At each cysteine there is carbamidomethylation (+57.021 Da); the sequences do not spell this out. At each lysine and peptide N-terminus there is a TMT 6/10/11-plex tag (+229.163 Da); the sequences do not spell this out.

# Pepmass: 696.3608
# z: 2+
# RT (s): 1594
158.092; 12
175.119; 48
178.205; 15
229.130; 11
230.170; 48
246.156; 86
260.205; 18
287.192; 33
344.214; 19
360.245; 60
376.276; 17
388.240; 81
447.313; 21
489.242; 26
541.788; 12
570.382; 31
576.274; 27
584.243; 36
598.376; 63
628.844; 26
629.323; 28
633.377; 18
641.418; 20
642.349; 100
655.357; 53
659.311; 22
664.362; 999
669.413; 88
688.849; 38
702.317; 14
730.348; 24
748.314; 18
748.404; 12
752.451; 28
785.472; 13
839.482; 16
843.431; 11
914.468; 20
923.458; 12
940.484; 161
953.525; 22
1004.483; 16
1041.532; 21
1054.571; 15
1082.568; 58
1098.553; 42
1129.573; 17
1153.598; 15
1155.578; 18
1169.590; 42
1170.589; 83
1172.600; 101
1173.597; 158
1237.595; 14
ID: GTPLAM[Oxidation]SNEAR (99%)
Formula: C54[13C]4H99N16[15N]O20S | Monoisotopic mass: 1390.7078 Da | Precursor error: -0.5 ppm | Explained intensity: 67% | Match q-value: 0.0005 | Measured neutral mass: 1390.707 Da | Order taken from the database: P3-L4, N8-E9
Marked peaks: 158.09 y1-NH3, 175.12 y1, 229.13 y2-NH3, 230.17 cleaved tag, 246.16 y2, 287.19 b1, 360.25 a2, 388.24 b2, 489.24 y4, 570.38 a4, 576.27 y5, 598.38 b4, 641.42 a5, 659.31 y6-CH4SO, 664.36 precursor-CH4SO++, 669.41 b5, 730.35 y7-CH4SO, 752.45 b6-CH4SO, 839.48 b7-CH4SO, 843.43 y8-CH4SO, 940.48 y9-CH4SO, 953.53 b8-CH4SO, 1004.48 y9, 1041.53 y10-CH4SO, 1082.57 b9-CH4SO

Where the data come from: Sample species: Mus musculus. Conditions of this sample: run type: fraction series; material: liver; genotype: Hlcs floxed; time: 24 h fasted; tmt mix: eGFP-injected control and iCre-injected Hlcs liver knockout; fraction: 22. The proteins had been digested by trypsin. Instrument: Orbitrap Fusion Lumos, HCD.